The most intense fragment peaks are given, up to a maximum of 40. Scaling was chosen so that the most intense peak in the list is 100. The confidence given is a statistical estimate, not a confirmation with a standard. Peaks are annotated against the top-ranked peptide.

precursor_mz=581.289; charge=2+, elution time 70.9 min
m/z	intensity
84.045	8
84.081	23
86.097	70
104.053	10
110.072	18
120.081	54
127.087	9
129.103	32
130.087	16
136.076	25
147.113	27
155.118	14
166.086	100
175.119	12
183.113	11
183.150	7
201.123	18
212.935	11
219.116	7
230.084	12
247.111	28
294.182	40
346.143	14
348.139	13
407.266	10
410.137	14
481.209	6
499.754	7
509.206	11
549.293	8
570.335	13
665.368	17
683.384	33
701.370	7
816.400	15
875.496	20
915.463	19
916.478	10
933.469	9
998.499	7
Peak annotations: 84.081 = immonium K-NH3; 86.097 = immonium L/I; 104.053 = immonium M; 120.081 = immonium F; 129.103 = y1-H2O; 130.087 = y1-NH3; 136.076 = immonium Y; 147.113 = y1; 183.113 = b2-CH4SO; 219.116 = a2; 247.111 = b2; 294.182 = y2; 346.143 = VDM internal; 407.266 = y3; 410.137 = DMY internal; 509.206 = VDMY internal; 549.293 = precursor-CH4SO++; 570.335 = y4; 701.370 = y5; 816.400 = y6; 915.463 = y7; 998.499 = y8-CH4SO
Sequences that fit: {"VM[Oxidation]VDMYIFK": 0.99}
Modifications: oxidation on M2
Molecular formula: C54H84N10O14S2
Theoretical neutral mass: 1160.5610 Da
Intensity explained: 59%
Bonds covered: 7 of 8
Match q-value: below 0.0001
Stretches of unproven order: V1-M2

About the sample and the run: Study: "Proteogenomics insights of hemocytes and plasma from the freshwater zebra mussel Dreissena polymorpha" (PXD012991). Sample origin: Dreissena polymorpha. Digestion enzyme: trypsin. Spectra were acquired on Q Exactive.